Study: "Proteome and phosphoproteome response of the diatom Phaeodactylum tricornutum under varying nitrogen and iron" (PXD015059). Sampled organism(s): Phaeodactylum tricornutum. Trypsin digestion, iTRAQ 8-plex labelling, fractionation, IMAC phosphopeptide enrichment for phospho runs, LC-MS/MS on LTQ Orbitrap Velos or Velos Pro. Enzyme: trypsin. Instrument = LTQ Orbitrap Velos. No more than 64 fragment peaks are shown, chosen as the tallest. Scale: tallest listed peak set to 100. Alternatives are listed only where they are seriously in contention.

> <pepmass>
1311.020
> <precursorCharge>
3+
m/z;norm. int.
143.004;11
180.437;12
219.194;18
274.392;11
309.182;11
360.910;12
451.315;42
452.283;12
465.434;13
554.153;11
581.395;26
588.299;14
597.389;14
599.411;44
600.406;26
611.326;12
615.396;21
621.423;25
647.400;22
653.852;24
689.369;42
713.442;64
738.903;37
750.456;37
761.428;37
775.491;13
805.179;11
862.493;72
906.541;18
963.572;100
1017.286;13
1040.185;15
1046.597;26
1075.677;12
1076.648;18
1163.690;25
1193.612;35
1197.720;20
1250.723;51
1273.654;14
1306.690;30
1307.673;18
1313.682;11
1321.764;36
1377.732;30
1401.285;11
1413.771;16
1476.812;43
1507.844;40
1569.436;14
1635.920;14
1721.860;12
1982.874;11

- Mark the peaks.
  y1 451.32, y3 621.42, b4 647.40, y4 750.46, b6 862.49, y6 906.54, y7 963.57, b8 1046.60, y8 1076.65, y9 1163.69, b9 1193.61, y10 1250.72, b10 1306.69, y11 1321.76, b11 1377.73, b12 1476.81, y12 1507.84, y13 1635.92

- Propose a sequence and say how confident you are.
  [iTRAQ8plex]-GATINTPSM[Oxidation]LAVEDYIDALQWASSIGGVEGLK[iTRAQ8plex]
Confidence: very high
Other contenders: none

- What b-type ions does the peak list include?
  b4, b6, b8, b9, b10, b11 and b12.

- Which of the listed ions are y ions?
  y1, y3, y4, y6, y7, y8, y9, y10, y11, y12 and y13.

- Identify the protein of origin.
  phosphoserine transaminase (PTTT1_LOCUS269, A0A8J9WZU8), residues 239 to 270.

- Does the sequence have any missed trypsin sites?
  No.